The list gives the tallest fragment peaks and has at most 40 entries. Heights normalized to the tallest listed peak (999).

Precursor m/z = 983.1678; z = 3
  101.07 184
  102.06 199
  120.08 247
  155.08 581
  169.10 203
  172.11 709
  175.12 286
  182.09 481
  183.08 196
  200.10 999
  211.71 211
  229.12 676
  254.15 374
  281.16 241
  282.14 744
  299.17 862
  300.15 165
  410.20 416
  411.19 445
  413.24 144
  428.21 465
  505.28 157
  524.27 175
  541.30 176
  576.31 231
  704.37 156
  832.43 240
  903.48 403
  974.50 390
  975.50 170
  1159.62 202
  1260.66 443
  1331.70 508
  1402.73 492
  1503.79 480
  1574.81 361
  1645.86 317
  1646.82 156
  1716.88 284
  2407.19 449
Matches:
1. QAVEIAETNFQAAATAATK[+57.0215]AAQQASATAR	90%
Modified residues: carbamidomethylation on K19 | Elemental formula: C123H203N39O45 | Error: +0.7 ppm | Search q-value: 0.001 | Protein: Phasin (phaP1, Q0KBV4) | Protein's organism: Cupriavidus necator
Peaks accounted for: 175.12 = y1 +R | 505.28 = y5 | 576.31 = y6 +A | 704.37 = y7 +Q | 832.43 = y8 +Q | 903.48 = y9 +A | 974.50 = y10 +A | 1159.62 = y11 +K[+57.0215] | 1260.66 = y12 +T | 1331.70 = y13 +A | 1402.73 = y14 +A | 1503.79 = y15 +T | 1574.81 = y16 +A | 1645.86 = y17 +A | 1716.88 = y18 +A | 2407.19 = y24 | 200.10 = b2 +QA | 299.17 = b3 +V | 428.21 = b4 +E | 541.30 = b5 +I | 182.09 = b2-H2O | 183.08 = b2-NH3 | 281.16 = b3-H2O | 282.14 = b3-NH3 | 410.20 = b4-H2O | 411.19 = b4-NH3 | 524.27 = b5-NH3 | 101.07 = a1 | 172.11 = a2 | 229.12 = int VE | 300.15 = int AVE | 413.24 = int AVEI | 102.06 = imm E | 120.08 = imm F

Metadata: Species: Cupriavidus necator H16. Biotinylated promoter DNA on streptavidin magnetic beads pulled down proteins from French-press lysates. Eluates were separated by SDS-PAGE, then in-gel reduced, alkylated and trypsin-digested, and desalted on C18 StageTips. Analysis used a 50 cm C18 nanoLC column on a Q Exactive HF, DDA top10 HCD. Sample details: strain: Re2058/pCB113 (derived from H16); material: promoter pull-down eluate from crude protein extract; medium: mineral salts medium with canola oil and urea; treatment: promoter DNA pull-down. For digestion, trypsin was used. Spectrometer: Q Exactive HF. Charge deconvolution was applied to those fragments whose charge was readable.